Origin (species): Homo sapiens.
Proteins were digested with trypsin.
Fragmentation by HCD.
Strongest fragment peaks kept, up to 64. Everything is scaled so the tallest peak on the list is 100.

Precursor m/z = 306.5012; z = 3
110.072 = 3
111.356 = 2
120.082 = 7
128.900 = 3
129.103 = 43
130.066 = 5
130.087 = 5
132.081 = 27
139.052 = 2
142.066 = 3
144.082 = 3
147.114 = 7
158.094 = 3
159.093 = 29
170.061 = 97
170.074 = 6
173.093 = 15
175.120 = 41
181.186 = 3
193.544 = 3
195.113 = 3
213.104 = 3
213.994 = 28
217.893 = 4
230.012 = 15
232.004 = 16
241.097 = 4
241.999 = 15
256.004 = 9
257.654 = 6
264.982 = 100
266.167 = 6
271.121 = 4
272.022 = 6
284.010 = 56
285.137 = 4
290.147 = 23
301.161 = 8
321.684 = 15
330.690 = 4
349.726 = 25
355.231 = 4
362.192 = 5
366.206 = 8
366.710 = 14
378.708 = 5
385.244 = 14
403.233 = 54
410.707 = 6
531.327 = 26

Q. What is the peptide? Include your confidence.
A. WAEKLDR (secure, 99%)

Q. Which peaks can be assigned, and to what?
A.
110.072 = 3 none
111.356 = 2 none
120.082 = 7 none
128.900 = 3 none
129.103 = 43 none
130.066 = 5 none
130.087 = 5 none
132.081 = 27 none
139.052 = 2 none
142.066 = 3 none
144.082 = 3 none
147.114 = 7 none
158.094 = 3 y1-NH3
159.093 = 29 imm W
170.061 = 97 none
170.074 = 6 none
173.093 = 15 none
175.120 = 41 y1
181.186 = 3 none
193.544 = 3 none
195.113 = 3 none
213.104 = 3 none
213.994 = 28 none
217.893 = 4 none
230.012 = 15 none
232.004 = 16 none
241.097 = 4 none
241.999 = 15 none
256.004 = 9 none
257.654 = 6 y4-NH3++
264.982 = 100 none
266.167 = 6 y4++
271.121 = 4 none
272.022 = 6 none
284.010 = 56 none
285.137 = 4 none
290.147 = 23 y2
301.161 = 8 none
321.684 = 15 y5-H2O++
330.690 = 4 y5++
349.726 = 25 none
355.231 = 4 none
362.192 = 5 none
366.206 = 8 y6++
366.710 = 14 none
378.708 = 5 none
385.244 = 14 none
403.233 = 54 y3
410.707 = 6 none
531.327 = 26 y4

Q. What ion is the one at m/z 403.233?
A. The peak at m/z 403.233 belongs to y3, i.e. the last 3 residues (LDR), charge 1+.